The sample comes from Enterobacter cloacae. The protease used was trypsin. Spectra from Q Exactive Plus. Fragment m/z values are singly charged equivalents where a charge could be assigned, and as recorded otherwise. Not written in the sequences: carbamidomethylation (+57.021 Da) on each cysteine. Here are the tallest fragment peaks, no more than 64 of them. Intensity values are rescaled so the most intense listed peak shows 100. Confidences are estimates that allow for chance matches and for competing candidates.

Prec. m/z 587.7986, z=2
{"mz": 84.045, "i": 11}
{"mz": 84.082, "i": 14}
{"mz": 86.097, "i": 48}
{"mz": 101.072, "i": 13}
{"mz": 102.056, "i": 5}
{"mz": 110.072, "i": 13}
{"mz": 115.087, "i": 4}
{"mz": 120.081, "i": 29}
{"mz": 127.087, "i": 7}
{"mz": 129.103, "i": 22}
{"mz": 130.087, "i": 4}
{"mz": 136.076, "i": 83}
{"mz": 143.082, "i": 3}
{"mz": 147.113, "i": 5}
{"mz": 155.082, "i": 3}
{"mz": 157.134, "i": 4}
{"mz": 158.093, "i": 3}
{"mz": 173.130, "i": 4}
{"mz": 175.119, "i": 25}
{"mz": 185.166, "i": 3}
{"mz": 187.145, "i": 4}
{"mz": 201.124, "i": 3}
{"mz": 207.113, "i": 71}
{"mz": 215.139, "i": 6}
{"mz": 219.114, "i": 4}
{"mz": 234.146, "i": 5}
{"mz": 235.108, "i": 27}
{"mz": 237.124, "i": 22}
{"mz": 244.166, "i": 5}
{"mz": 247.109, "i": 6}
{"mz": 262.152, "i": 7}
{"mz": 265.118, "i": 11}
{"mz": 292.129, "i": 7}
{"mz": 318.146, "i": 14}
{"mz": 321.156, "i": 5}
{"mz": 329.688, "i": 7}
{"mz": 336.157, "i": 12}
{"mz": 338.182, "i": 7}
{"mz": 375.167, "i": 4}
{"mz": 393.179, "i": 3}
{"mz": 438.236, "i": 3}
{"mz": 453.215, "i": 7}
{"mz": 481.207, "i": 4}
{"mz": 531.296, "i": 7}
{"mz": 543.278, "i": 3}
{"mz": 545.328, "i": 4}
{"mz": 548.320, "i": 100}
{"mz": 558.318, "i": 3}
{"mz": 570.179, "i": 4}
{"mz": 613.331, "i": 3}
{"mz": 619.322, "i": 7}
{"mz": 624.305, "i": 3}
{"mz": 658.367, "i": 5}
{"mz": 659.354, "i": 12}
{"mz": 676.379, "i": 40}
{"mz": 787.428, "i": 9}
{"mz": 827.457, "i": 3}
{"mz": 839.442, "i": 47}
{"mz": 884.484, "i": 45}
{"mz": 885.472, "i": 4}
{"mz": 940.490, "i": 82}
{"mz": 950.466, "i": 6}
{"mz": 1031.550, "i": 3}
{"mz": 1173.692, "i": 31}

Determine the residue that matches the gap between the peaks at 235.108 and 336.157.
The interval measures 101.049 and matches threonine (T), residue mass 101.048.

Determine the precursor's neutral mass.
Using (m/z − 1.00728) × 2, the mass is 1173.583 Da.

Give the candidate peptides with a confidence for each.
AYTYQPIYR
Confidence: 99%

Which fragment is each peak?
84.045,immonium Q-NH3
86.097,immonium L/I
101.072,immonium Q
136.076,immonium Y
158.093,y1-NH3
175.119,y1
207.113,a2
235.108,b2
237.124,internal YT-CO
247.109,internal YT-H2O
265.118,internal YT
292.129,internal YQ
318.146,b3-H2O
321.156,y2-NH3
336.157,b3
338.182,y2
375.167,internal TYQ-H2O
393.179,internal TYQ
481.207,b4-H2O
531.296,y4-NH3
543.278,y8-H2O^2
548.320,y4
659.354,y5-NH3
676.379,y5
839.442,y6
940.490,y7

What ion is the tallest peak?
m/z 548.320 is labelled y4, which refers to the last 4 residues (PIYR), charge 1+.

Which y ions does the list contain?
y1, y2, y4, y5, y6 and y7.

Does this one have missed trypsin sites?
It has none.

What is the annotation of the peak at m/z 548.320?
m/z 548.320 is due to y4, that is, the last 4 residues (PIYR), charge 1+.